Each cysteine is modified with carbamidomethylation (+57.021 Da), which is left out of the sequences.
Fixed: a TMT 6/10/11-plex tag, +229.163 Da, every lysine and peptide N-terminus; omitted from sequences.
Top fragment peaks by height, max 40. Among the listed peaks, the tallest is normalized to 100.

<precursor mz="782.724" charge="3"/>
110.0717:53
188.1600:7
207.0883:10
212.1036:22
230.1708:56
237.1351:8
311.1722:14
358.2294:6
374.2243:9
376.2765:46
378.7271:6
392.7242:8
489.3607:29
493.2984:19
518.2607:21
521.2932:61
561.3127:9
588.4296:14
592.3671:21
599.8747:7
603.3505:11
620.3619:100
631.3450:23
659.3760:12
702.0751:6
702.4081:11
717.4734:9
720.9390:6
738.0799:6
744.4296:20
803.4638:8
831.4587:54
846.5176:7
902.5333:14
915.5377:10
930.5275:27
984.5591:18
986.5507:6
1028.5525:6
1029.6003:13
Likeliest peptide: SGFVPNVVHS[Phospho]S[Phospho]EEVIK
Confidence: 99%
PTMs: phosphorylation on S10 and phosphorylation on S11; Chemical formula: C93[13C]8H164N22[15N]2O35P2; Calculated monoisotopic mass: 2345.1475 Da; Share of listed intensity explained: 75%; Backbone bonds with an ion: 11 of 15; Protein match: Ras-related protein Rab-39B (Rab39b, Q8BHC1); Species: Mus musculus; Order not fixed by the main ion series: S1-G2, P5-N6, H9-S11
Interpreted peaks: 620.3619 b4 | 521.2932 b3 | 230.1708 cleaved tag | 831.4587 b6 | 110.0717 imm(H) | 376.2765 y1 | 489.3607 y2 | 930.5275 b7 | 212.1036 int PN | 592.3671 a4 | 493.2984 a3 | 588.4296 y3 | 902.5333 a7 | 311.1722 int VPN | 1029.6003 b8 | 915.5377 y6-H3PO4 | 374.2243 b2 | 717.4734 y4 | 803.4638 a6 | 237.1351 int VH | 846.5176 y5

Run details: Source species: Mus musculus.